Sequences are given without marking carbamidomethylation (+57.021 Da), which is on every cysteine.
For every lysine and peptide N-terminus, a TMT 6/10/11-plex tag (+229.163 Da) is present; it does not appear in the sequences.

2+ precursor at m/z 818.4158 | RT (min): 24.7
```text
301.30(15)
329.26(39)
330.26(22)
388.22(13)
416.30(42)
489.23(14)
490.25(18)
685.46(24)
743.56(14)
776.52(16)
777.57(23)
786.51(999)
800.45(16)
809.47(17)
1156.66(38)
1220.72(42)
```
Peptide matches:
1. GEPAM(+15.99)ESSQIVSR (prob. 60%)
Neutral mass: 1634.817 Da
Peaks accounted for: 388.22 is a2; 416.30 is b2; 1220.72 is y11

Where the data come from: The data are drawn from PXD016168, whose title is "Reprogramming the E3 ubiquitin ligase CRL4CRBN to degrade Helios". This sample is of Homo sapiens origin. Sample details: run type: fraction series; strain: Jurkat; material: cells; health: T-cell acute lymphoblastic leukemia cell line; time: 4 hours; tmt channels: vehicle (DMSO) x3, ALV1 1 µM, ALV2 1 µM; fraction: 20. Digest: trypsin. Instrument = Orbitrap Fusion Lumos; fragmentation = CID. Expect fragment mass errors of up to 0.5 m/z.